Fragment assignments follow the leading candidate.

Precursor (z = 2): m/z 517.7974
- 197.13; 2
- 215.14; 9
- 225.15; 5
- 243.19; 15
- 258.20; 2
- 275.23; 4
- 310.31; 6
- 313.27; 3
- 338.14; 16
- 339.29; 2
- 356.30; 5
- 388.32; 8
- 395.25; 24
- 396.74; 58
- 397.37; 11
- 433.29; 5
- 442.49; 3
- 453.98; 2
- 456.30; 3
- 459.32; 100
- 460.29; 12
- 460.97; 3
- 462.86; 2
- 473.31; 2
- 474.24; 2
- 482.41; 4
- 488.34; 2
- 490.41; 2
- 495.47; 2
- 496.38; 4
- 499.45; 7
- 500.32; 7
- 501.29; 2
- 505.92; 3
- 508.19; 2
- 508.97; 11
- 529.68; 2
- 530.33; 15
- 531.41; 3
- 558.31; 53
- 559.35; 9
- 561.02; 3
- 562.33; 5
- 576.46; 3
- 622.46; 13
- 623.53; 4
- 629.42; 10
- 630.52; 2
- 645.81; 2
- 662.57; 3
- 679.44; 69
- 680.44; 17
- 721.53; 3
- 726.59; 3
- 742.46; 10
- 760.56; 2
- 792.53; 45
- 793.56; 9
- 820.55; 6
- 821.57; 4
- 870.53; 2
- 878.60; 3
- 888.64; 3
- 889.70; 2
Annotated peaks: y2 = 275.23; y3 = 388.32; y4 = 459.32; y5 = 622.46; y6 = 679.44; y7 = 792.53; y7++ = 396.74; b2 = 243.19; b3 = 356.30; b5 = 576.46; b7 = 760.56; y2-NH3 = 258.20; b2-H2O = 225.15; b3-H2O = 338.14; b4-H2O = 395.25; b5-H2O = 558.31; b6-H2O = 629.42; b7-H2O = 742.46; b8-H2O = 870.53; a2 = 215.14; prec-H2O++ = 508.97; y4 M+1 = 460.29; b5-H2O M+1 = 559.35; y5 M+1 = 623.53; b6-H2O M+1 = 630.52; y6 M+1 = 680.44; y7 M+1 = 793.56
Putative peptide: EIIGYAIQK (confidence 99%)
PTMs: none | Matched intensity: 79% | Bond coverage: 6 of 8 | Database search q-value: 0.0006 | Measured neutral mass: 1033.580 Da | Residues whose order the peaks leave open: E1-I2, Q8-K9

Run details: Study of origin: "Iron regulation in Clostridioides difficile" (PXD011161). Source species: Clostridioides difficile 050-P50-2011. Experimental condition: material: cells (cytoplasmic proteome); genotype: wild type; treatment: low iron; dose: 0.2 µM iron; time: exponential growth phase; medium: Clostridium difficile minimal medium (CDMM). Enzyme used for proteolysis: trypsin. These are CID spectra acquired on LTQ Orbitrap Elite. Expect fragment mass errors of up to 0.5 m/z.